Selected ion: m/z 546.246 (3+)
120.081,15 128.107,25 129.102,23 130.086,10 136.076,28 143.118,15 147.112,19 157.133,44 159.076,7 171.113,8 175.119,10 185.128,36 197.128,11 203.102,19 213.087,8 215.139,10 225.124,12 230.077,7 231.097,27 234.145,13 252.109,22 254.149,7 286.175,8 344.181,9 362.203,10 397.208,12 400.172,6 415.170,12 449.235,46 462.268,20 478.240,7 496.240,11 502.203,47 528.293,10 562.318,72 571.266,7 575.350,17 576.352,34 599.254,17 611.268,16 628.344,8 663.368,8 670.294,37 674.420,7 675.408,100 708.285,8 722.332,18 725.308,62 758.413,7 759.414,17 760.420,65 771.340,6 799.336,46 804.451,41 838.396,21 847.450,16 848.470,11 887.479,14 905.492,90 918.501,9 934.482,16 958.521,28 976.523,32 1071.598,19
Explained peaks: 147.112 y(1), 234.145 y(2), 496.240 y(4), 611.268 y(5), 725.308 y(6), 838.396 y(7), 252.109 b(2), 415.170 b(3), 502.203 b(4), 599.254 b(5), 670.294 b(6), 799.336 b(7), 400.172 b(7) 2+, 129.102 y(1)-H2O, 130.086 y(1)-NH3, 708.285 y(6)-NH3, 571.266 a(5), 771.340 a(7), 120.081 immonium F, 136.076 immonium Y
Proposed peptide: GH(cam)YSPAEINDDFSK
Assignment confidence: tentative, 40%
Could also be: (cam)-GHYSPAEINDDFSK - doubtful, 35%
These differ only in where the modification sits.

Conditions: The material is from Flavobacterium johnsoniae. The digesting enzyme was trypsin. For these measurements the instrument was Q Exactive Plus. The software merged each recognised isotope cluster into one peak at charge 1.